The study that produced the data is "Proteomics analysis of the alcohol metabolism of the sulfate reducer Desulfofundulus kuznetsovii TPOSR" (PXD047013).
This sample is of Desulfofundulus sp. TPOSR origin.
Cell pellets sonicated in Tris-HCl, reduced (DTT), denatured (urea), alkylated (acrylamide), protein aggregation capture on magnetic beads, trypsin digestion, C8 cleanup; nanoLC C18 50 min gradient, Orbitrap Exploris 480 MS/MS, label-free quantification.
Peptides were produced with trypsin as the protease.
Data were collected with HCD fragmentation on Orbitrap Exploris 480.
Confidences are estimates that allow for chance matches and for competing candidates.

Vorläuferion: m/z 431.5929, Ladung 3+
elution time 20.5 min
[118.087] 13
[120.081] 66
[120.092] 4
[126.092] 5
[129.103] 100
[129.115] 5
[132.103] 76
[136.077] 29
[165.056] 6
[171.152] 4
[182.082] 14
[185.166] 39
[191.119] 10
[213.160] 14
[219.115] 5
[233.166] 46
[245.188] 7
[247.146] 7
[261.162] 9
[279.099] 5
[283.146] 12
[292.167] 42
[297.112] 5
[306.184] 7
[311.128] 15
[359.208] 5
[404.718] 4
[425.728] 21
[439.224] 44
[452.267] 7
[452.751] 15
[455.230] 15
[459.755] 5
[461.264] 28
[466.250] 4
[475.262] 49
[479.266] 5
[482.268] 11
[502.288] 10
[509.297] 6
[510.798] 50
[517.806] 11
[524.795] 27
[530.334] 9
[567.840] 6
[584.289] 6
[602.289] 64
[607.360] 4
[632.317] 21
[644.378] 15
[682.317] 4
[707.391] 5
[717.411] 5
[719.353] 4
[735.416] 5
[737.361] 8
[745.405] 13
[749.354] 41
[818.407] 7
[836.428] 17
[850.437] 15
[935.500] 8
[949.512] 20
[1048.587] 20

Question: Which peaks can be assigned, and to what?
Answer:
132.103 → y1 +L
245.188 → y2 +I
213.160 → b2 +LV
479.266 → b4 +EH
607.360 → b5 +K
735.416 → b6 +Q
850.437 → b7 +D
425.728 → b7++
949.512 → b8 +V
475.262 → b8++
1048.587 → b9 +V
524.795 → b9++
717.411 → b6-H2O
359.208 → b6-H2O++
466.250 → b8-H2O++
185.166 → a2

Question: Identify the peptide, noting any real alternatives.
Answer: {"LVEHKQDVVIL": "99%"}

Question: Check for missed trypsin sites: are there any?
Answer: The missed-cleavage count is 1, with no cut after K5.

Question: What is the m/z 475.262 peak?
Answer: Peak m/z 475.262 -> b8++: the first 8 residues (LVEHKQDV), charge 2+.